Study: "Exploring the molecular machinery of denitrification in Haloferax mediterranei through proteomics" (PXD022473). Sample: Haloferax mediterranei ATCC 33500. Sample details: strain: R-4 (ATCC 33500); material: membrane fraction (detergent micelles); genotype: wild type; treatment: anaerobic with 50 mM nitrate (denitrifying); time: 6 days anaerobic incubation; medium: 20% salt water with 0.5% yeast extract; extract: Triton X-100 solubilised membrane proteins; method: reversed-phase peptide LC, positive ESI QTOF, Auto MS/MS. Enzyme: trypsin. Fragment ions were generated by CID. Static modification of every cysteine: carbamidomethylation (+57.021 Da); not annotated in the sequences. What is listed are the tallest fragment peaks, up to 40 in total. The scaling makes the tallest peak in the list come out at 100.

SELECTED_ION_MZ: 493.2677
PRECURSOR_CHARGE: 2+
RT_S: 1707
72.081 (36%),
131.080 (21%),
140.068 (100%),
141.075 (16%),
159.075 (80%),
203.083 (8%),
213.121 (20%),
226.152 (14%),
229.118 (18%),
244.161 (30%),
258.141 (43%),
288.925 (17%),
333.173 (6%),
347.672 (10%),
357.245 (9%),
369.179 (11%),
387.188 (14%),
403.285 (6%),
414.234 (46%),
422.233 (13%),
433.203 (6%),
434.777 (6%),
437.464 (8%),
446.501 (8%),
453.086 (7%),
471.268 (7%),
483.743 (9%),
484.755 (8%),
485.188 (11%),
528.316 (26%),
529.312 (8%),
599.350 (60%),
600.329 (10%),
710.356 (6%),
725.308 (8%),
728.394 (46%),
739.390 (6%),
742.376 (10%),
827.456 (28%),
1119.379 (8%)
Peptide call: SAVEAGNLPK
P(correct): 0.99
PTMs: none
Formula: C42H72N12O15
Calculated mass: 984.5240 Da
Bond coverage: 6 of 9
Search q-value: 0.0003
Taxon: Haloferax mediterranei
Precursor neutral mass: 984.521 Da
Residues the ladder does not order: S1-A2, G6-N7, P9-K10
Labelled peaks:
immonium V	72.081
a_2	131.080
b_2	159.075
VE internal	229.118
y_2	244.161
b_3	258.141
y_3	357.245
b_4-H2O	369.179
b_4	387.188
y_8^2+	414.234
parent-NH3^2+	484.755
y_5	528.316
y_6	599.350
y_7	728.394
b_8	742.376
y_8	827.456